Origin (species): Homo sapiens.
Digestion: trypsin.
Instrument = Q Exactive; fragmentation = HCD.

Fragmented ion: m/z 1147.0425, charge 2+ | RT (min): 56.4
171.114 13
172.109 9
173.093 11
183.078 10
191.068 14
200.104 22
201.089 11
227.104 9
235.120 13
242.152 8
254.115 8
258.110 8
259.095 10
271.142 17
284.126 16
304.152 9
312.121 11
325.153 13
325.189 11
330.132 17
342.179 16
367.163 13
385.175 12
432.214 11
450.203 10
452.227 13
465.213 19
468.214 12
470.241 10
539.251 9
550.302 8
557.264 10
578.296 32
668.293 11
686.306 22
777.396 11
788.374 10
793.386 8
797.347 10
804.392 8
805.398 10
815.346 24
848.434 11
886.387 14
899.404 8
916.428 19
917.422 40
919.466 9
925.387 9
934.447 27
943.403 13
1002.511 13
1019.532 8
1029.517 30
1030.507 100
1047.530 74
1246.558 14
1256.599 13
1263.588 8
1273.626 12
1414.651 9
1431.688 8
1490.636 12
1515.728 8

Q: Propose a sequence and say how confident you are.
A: QAAAQPHTEIPEGTTAEEAGIGD
Estimated confidence: confident
Not ruled out: none in contention

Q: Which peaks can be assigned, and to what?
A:
191.07  y2 +GD
304.15  y3 +I
432.21  y5 +AG
1246.56  y13
200.10  b2 +QA
271.14  b3 +A
342.18  b4 +A
470.24  b5 +Q
805.40  b8 +PHT
934.45  b9 +E
1047.53  b10 +I
1273.63  b12 +PE
1431.69  b14 +GT
183.08  b2-NH3
254.12  b3-NH3
325.15  b4-NH3
452.23  b5-H2O
788.37  b8-NH3
916.43  b9-H2O
917.42  b9-NH3
1029.52  b10-H2O
1030.51  b10-NH3
1256.60  b12-NH3
1414.65  b14-NH3
1515.73  b15-NH3
793.39  b16-H2O²⁺
172.11  a2
1019.53  a10
171.11  int(GI)
173.09  int(TA)
201.09  int(AE)
227.10  int(PE)
235.12  int(PH)
242.15  int(AGI)
258.11  int(EAG)
259.10  int(EE)
284.13  int(PEG)
312.12  int(AEE-H2O)
330.13  int(AEE)
385.18  int(PEGT)
465.21  int(PHTE)
557.26  int(PEGTTA)
578.30  int(PHTEI)

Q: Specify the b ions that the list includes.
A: b2, b3, b4, b5, b8, b9, b10, b12 and b14.

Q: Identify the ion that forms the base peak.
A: m/z 1030.507 represents b10-NH3, namely the first 10 residues (QAAAQPHTEI), charge 1+ after loss of ammonia.

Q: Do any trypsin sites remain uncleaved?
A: Missed cleavages: none.

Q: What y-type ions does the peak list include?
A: y2, y3, y5 and y13.